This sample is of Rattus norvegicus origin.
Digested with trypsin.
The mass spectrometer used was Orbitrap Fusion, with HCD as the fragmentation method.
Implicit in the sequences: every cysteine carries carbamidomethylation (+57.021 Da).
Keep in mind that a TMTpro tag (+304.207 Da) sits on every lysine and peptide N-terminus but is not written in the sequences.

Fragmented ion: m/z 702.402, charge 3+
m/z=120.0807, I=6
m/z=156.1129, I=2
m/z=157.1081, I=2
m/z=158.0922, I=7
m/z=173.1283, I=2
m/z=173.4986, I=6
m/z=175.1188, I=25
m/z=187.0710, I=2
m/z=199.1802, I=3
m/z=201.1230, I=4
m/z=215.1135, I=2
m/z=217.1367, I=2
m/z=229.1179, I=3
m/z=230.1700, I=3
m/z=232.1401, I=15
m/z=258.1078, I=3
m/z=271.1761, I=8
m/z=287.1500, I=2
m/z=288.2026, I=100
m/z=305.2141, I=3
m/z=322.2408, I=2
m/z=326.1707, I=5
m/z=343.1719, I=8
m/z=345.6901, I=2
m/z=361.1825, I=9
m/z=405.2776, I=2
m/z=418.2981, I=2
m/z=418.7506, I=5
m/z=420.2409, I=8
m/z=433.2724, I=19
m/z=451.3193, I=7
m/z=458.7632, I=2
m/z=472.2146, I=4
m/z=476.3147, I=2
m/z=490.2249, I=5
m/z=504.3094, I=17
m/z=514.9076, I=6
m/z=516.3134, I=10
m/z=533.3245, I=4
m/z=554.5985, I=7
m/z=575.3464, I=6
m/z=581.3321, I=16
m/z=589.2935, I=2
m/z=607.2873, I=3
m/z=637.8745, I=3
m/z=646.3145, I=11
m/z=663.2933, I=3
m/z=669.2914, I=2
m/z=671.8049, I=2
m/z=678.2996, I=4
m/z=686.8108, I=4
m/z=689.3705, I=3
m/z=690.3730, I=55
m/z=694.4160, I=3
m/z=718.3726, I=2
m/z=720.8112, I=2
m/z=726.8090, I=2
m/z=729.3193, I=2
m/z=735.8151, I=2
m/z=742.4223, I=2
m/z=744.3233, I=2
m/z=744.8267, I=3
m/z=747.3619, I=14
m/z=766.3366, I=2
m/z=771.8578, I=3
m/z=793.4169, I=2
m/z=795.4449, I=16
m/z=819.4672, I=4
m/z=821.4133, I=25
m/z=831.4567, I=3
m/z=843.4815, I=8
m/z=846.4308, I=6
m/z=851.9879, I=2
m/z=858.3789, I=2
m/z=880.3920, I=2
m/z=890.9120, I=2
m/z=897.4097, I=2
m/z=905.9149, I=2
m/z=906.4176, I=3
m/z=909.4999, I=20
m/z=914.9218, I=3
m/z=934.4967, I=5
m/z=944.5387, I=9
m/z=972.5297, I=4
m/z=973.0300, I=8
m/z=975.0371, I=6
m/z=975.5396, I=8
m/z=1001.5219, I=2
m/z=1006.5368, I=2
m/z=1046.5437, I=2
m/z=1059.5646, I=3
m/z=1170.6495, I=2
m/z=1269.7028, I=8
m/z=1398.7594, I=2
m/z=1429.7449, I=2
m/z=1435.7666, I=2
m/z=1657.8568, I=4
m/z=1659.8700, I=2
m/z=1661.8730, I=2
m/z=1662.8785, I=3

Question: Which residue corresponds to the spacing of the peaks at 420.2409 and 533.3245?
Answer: A gap of 113.0836 fits leucine or isoleucine (L/I), residue mass 113.0841.

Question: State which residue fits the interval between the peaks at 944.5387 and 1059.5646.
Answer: A residue mass of 115.0269, that of aspartate (D), matches the observed gap of 115.0259.

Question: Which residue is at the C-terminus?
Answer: Arginine, written R.

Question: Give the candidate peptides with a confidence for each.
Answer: DIFRPLDILSDLDLR
Assignment confidence: almost certain, 99%

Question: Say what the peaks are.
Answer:
  175.1188 y1
  288.2026 y2
  516.3134 y4
  718.3726 y6
  831.4567 y7
  944.5387 y8
  1059.5646 y9
  1269.7028 y11
  843.4815 y14^2
  420.2409 b1
  533.3245 b2
  418.7506 b4^2
  581.3321 b7^2
  637.8745 b8^2
  694.4160 b9^2
  795.4449 b11^2
  851.9879 b12^2
  909.4999 b13^2
  157.1081 y1-H2O
  158.0922 y1-NH3
  271.1761 y2-NH3
  819.4672 b4-NH3
  458.7632 b5-NH3^2
  173.1283 internal-LS-CO
  201.1230 internal-LS
  229.1179 internal-LD
  326.1707 internal-PLD
  120.0807 imm. F
  305.2141 whole tag

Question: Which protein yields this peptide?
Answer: Leucine-rich repeat LGI family, member 3 (Lgi3, D3ZN61), residues 154 to 168 (other genes whose proteins hold it: 1).

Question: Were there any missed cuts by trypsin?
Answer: None were missed.

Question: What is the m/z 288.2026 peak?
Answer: Identity of m/z 288.2026: y2 - the last 2 residues (LR), charge 1+.

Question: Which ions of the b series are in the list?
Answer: b1, b2, b4, b7, b8, b9, b11, b12 and b13.